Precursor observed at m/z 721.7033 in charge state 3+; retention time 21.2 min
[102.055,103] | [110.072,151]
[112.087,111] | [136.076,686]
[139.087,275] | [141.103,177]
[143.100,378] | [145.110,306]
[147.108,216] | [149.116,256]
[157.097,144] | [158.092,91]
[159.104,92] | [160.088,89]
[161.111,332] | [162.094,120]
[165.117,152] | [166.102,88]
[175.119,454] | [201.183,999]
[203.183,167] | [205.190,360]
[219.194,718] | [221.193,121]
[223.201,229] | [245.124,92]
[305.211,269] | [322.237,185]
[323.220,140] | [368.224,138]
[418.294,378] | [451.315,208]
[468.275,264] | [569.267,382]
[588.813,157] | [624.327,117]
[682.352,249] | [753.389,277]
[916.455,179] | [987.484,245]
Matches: {"(itraq8)-ITREEQDAYAIGSYSR": "90%"}
Modifications: an iTRAQ 8-plex tag on the N-terminus
Molecular formula: C86[13C]7H147N26[15N]O32
Calculated monoisotopic mass: 2162.0911 Da
Cleavages seen: 7 of 15
Observed mass: 2162.088 Da
Order taken from the database: T2-D7, G12-S15
Peak annotations: 102.06 = immonium E; 112.09 = immonium R-NH3; 136.08 = immonium Y; 158.09 = y1-NH3; 175.12 = y1; 245.12 = y2-NH3; 305.21 = tag ion; 418.29 = b1; 569.27 = y5; 588.81 = b7 2+; 624.33 = b8 2+; 682.35 = y6; 753.39 = y7; 916.46 = y8; 987.48 = y9

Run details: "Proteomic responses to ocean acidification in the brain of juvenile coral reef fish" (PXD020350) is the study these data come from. The sample originates from Acanthochromis polyacanthus. Experimental condition: material: whole brain; time: juvenile, 5 weeks old; extract: protein, tryptic peptides, SCX fractionated; mixed channels: control and elevated CO2 (short-term, long-term, inter-generational) for sensitive and tolerant parental phenotypes. The digesting enzyme was trypsin. Source instrument: Q Exactive HF.